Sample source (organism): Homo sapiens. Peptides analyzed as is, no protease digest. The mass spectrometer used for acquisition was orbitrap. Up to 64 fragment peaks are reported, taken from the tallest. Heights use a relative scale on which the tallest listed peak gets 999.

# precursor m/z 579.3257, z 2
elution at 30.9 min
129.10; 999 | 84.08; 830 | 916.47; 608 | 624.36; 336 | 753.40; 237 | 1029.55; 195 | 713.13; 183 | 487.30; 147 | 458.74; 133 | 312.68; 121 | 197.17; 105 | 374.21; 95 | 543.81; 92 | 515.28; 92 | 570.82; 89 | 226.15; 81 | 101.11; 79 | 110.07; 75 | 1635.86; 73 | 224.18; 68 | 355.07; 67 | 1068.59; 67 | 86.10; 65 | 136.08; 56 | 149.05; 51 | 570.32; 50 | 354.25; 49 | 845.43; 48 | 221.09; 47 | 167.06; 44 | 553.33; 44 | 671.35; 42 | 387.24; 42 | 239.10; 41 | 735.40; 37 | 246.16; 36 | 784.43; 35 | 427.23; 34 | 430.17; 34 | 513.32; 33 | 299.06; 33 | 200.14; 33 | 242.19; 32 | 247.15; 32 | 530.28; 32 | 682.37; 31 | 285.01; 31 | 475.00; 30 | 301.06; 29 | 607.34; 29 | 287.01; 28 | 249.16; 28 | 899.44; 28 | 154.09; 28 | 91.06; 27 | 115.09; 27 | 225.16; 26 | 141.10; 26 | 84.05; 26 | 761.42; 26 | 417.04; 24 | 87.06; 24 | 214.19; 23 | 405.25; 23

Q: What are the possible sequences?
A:
* KLYEHLQRA 99%

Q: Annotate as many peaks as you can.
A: 246.16 (y2); 374.21 (y3); 487.30 (y4); 624.36 (y5); 312.68 (y5++); 753.40 (y6); 916.47 (y7); 458.74 (y7++); 1029.55 (y8); 515.28 (y8++); 242.19 (b2); 405.25 (b3); 671.35 (b5); 784.43 (b6); 1068.59 (b8); 607.34 (y5-NH3); 735.40 (y6-H2O); 899.44 (y7-NH3); 224.18 (b2-H2O); 225.16 (b2-NH3); 387.24 (b3-H2O); 101.11 (a1); 214.19 (a2); 570.32 (precursor-H2O++); 570.82 (precursor-NH3++); 430.17 (int(YEH)); 84.05 (imm(E-H2O)); 84.08 (imm(K-NH3)); 86.10 (imm(L/I)); 110.07 (imm(H)); 136.08 (imm(Y))

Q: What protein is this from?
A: Cullin-9 (CUL9, Q8IWT3), residues 1503 to 1511.

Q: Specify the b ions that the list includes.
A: b2, b3, b5, b6 and b8.